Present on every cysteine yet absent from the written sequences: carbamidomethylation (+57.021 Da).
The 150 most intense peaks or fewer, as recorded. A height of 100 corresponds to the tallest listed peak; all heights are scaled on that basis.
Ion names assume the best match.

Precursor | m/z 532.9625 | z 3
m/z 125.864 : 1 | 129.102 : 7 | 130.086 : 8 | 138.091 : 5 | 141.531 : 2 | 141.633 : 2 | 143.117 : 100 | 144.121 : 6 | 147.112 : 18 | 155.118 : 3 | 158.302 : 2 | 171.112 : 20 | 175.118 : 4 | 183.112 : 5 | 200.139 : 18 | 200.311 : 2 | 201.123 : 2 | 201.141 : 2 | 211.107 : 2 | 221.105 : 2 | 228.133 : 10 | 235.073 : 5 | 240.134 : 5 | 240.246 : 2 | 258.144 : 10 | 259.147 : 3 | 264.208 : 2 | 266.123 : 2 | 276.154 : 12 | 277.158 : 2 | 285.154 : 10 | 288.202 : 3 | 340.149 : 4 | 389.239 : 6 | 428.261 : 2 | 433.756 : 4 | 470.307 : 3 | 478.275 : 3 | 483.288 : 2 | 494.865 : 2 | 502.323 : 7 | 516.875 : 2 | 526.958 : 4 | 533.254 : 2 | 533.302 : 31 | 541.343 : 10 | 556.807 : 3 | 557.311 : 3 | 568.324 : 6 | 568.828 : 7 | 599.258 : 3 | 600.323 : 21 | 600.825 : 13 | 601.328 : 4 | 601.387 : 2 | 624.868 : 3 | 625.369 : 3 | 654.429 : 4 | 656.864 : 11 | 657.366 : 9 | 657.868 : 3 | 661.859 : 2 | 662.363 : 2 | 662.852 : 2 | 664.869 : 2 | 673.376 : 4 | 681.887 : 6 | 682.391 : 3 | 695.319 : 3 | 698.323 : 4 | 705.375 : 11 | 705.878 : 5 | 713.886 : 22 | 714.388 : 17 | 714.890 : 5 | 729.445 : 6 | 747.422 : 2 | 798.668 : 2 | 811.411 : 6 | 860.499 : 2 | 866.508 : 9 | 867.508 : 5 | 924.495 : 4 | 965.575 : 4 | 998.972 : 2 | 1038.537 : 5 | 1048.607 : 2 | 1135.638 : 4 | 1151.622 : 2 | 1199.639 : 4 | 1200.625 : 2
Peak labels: 147.112: y1, 276.154: y2, 389.239: y3, 502.323: y4, 601.387: y5, 729.445: y6, 866.508: y7, 433.756: y7²⁺, 965.575: y8, 483.288: y8²⁺, 556.807: y9²⁺, 1199.639: y10, 600.323: y10²⁺, 656.864: y11²⁺, 713.886: y12²⁺, 171.112: b2, 285.154: b3, 129.102: y1-H2O, 130.086: y1-NH3, 258.144: y2-H2O, 1048.607: y9-CH4SO, 1135.638: y10-CH4SO, 568.324: y10-CH4SO²⁺, 624.868: y11-CH4SO²⁺, 681.887: y12-CH4SO²⁺, 705.375: y12-NH3²⁺, 143.117: a2, 526.958: prec-H2O³⁺, 183.112: LS-H2O internal, 200.139: LN-CO internal, 201.123: LS internal, 228.133: LN internal, 235.073: SM[Oxidation] internal, 266.123: HQ internal, 478.275: HQVL internal, 144.121: a2 13C, 201.141: LN-CO internal 13C, 259.147: y2-H2O 13C, 277.158: y2 13C, 557.311: y9²⁺ 13C, 568.828: y10-CH4SO²⁺ 13C, 600.825: y10²⁺ 13C, 601.328: y10²⁺ 13C2, 625.369: y11-CH4SO²⁺ 13C, 657.366: y11²⁺ 13C, 657.868: y11²⁺ 13C2, 682.391: y12-CH4SO²⁺ 13C, 705.878: y12-NH3²⁺ 13C, 714.388: y12²⁺ 13C, 714.890: y12²⁺ 13C2, 867.508: y7 13C
Top hit: GLNLSM[Oxidation]VHQVLIEK
Match probability: 99%
Mods: oxidation on M6
Molecular formula: C70H121N19O21S
Intensity explained: 76%
Bond coverage: 12 of 13
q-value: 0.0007
Source protein: Carbamoyl phosphate synthase arginine-specific large chain (carB, A0A060HEI9)
Protein positions: 132-145
Neutral mass: 1595.866 Da
Order taken from the database: G1-L2

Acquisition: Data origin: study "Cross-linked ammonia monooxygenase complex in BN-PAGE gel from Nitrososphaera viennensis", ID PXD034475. Organism: Nitrososphaera viennensis EN76. The proteins underwent trypsin digestion. Mass spectrometer: Q Exactive HF. Fragmentation method: HCD.